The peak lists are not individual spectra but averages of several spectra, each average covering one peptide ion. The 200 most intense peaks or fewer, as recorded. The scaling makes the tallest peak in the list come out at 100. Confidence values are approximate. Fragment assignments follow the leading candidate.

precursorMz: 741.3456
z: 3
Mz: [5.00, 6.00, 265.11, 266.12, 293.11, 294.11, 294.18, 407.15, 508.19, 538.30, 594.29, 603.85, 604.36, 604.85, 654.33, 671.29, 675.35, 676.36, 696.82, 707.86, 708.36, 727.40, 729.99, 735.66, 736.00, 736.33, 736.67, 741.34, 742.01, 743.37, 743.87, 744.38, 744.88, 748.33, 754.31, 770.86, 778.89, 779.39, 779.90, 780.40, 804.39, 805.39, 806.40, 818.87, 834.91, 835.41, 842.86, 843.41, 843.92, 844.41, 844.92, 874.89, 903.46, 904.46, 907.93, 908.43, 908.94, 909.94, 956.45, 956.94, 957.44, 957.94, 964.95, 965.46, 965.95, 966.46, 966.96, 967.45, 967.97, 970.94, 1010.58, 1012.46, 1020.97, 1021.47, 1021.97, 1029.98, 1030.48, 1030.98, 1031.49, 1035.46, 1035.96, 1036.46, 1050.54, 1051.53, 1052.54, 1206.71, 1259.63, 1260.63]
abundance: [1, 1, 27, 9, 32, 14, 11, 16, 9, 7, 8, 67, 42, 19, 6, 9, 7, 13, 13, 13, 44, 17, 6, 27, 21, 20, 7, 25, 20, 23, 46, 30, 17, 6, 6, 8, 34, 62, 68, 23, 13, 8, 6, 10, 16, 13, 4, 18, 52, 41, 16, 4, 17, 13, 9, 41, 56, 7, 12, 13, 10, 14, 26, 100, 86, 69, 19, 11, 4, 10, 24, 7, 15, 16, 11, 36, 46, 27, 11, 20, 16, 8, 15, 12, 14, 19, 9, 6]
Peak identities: 294.18 [y2], 538.30 [y4], 675.35 [y5], 804.39 [y6], 903.46 [y7], 1050.54 [y8], 594.29 [y9^2], 707.86 [y12^2], 743.37 [y13^2], 778.89 [y14^2], 843.41 [y15^2], 907.93 [y16^2], 965.46 [y17^2], 1029.98 [y18^2], 293.11 [b2], 842.86 [b15^2], 834.91 [y15-NH3^2], 956.45 [y17-H2O^2], 1020.97 [y18-H2O^2], 265.11 [a2], 735.66 [precursor-NH3^3], 741.34 [precursor^3], 266.12 [a2+i], 294.11 [b2+i], 736.00 [precursor-NH3^3+i], 736.33 [precursor-NH3^3+2i], 736.67 [precursor-NH3^3+3i], 779.39 [y14^2+i], 779.90 [y14^2+2i], 780.40 [y14^2+3i], 805.39 [y6+i], 806.40 [y6+2i], 835.41 [y15-NH3^2+i], 904.46 [y7+i], 956.94 [y17-H2O^2+i], 957.44 [y17-H2O^2+2i], 957.94 [y17-H2O^2+3i], 965.95 [y17^2+i], 966.46 [y17^2+2i], 966.96 [y17^2+3i], 1021.47 [y18-H2O^2+i], 1021.97 [y18-H2O^2+2i], 1030.48 [y18^2+i], 1030.98 [y18^2+2i], 1031.49 [y18^2+3i], 1051.53 [y8+i], 1052.54 [y8+2i]
Suggested sequence: YEN(deam)EEAAGVAHFVEHMLFK, 99%
Modifications: deamidation on N3
Chemical formula: C101H144N24O31S
Calculated monoisotopic mass: 2221.0150 Da

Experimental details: Origin (species): Zea mays. The experiment used CID for fragmentation.